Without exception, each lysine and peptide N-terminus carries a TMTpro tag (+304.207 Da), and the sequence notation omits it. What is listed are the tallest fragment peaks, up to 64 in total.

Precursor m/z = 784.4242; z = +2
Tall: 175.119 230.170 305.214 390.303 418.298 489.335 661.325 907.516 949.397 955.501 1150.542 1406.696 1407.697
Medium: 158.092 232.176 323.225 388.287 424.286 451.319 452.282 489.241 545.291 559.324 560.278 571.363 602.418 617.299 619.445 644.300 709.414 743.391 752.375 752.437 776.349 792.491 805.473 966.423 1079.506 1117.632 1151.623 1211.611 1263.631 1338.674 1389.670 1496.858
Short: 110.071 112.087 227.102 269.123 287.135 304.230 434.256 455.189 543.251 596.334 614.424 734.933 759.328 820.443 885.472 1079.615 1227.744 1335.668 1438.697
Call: LAIW[+3.9949]DTAGQER (0.90)
Modifications: oxidation to kynurenine on W4 | Molecular formula: C62[13C]7H111N17[15N]2O22 | Precursor mass error: +0.8 ppm | Matched intensity: 53% | Cleavages seen: 8 of 10 | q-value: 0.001
Peak labels: 112.087 -> Imm-R-NH3 | 158.092 -> y1-NH3 | 175.119 -> y1 | 287.135 -> y2-NH3 | 305.214 -> tag ion | 390.303 -> a1 | 418.298 -> b1 | 489.241 -> y4 | 489.335 -> b2 | 543.251 -> y5-NH3 | 560.278 -> y5 | 602.418 -> b3 | 644.300 -> y6-NH3 | 661.325 -> y6 | 759.328 -> y7-NH3 | 776.349 -> y7 | 792.491 -> b4 | 907.516 -> b5 | 949.397 -> y8-NH3 | 966.423 -> y8 | 1079.506 -> y9 | 1150.542 -> y10

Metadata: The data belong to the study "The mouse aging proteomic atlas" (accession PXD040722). In terms of species, the sample is from Mus musculus. Proteomic atlas of aging across eight mouse tissues (aorta, brain, heart, kidney, liver, lung, gastrocnemius muscle, abdominal skin) from male mice aged 6, 15, 24 and 30 months, with 4 biological replicates per age. Whole-tissue lysates and, for five tissues, a low-soluble protein-enriched fraction were analysed with TMT16plex labelling, so each multiplexed run combines all ages. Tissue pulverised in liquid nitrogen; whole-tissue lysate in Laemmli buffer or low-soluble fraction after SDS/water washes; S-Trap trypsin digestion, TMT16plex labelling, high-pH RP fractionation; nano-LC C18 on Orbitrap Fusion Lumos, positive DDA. Experimental condition: strain: C57BL/6J; genotype: wild type; mixed in run: ages 6, 15, 24 and 30 months. Proteolysis was carried out with trypsin. Measured on Orbitrap Fusion Lumos.